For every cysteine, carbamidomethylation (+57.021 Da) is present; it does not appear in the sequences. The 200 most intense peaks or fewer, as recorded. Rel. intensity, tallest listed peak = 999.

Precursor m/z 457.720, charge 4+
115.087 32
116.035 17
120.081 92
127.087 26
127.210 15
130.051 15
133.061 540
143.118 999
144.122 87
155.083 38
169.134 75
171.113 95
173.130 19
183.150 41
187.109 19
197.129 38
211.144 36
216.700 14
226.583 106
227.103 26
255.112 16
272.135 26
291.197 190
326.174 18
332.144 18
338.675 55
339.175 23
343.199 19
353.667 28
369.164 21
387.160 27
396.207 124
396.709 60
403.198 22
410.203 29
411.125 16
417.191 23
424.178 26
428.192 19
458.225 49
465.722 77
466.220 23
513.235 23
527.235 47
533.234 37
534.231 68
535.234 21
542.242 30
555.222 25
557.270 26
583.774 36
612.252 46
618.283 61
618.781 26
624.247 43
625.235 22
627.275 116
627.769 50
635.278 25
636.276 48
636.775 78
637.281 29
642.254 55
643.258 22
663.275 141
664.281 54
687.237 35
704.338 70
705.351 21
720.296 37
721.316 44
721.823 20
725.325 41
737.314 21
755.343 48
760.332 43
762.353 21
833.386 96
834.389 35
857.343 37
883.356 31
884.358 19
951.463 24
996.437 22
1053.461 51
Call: not identified
Measured neutral mass: 1826.851 Da

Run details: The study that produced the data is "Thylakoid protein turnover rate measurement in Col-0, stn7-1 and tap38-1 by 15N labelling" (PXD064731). This one is from Arabidopsis thaliana. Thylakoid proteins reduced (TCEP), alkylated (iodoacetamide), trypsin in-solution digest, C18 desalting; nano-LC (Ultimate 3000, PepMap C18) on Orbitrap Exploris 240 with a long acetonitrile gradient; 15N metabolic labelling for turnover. Recorded for this sample: strain: Col-0; genotype: wild type; treatment: 15N metabolic labelling. Digested with trypsin. The peptide ions were fragmented by HCD; the mass spectrometer was Orbitrap Exploris 240.